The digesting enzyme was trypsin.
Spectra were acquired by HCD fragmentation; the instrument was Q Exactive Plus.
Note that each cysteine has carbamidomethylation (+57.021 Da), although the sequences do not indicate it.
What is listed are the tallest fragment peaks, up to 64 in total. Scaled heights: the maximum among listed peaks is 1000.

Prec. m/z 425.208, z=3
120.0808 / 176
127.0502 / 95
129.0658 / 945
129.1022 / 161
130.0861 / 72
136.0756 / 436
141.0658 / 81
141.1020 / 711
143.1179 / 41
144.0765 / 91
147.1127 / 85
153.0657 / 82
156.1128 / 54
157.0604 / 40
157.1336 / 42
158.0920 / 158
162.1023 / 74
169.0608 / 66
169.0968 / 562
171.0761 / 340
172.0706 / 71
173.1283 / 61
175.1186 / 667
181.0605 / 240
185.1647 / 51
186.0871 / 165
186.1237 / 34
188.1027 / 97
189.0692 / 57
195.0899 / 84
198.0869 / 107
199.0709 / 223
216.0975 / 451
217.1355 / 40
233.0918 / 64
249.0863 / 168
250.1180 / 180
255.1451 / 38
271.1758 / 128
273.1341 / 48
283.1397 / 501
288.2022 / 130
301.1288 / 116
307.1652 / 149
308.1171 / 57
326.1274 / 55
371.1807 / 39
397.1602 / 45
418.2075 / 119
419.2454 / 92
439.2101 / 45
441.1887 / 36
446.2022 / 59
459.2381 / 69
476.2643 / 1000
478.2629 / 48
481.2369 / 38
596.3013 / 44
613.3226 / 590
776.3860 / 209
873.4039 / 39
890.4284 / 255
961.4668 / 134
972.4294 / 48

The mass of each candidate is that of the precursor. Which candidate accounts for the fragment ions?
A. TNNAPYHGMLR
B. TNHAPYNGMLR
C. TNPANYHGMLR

Candidate C.

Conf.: near certain, 99%
Fragment ions: 136.0756 [imm. Y]; 141.1020 [int(PA-CO)]; 158.0920 [y1-NH3]; 169.0968 [int(PA)]; 175.1186 [y1]; 186.0871 [int(AN)]; 188.1027 [a2]; 189.0692 [int(GM)]; 198.0869 [b2-H2O]; 199.0709 [b2-NH3]; 216.0975 [b2]; 271.1758 [y2-NH3]; 273.1341 [int(YH-CO)]; 283.1397 [int(NPA)]; 288.2022 [y2]; 301.1288 [int(YH)]; 307.1652 [y5++]; 326.1274 [int(HGM)]; 419.2454 [y3]; 439.2101 [int(HGML)]; 446.2022 [int(PANY)]; 459.2381 [y4-NH3]; 476.2643 [y4]; 481.2369 [y8++]; 596.3013 [y5-NH3]; 613.3226 [y5]; 776.3860 [y6]; 873.4039 [y7-NH3]; 890.4284 [y7]; 961.4668 [y8]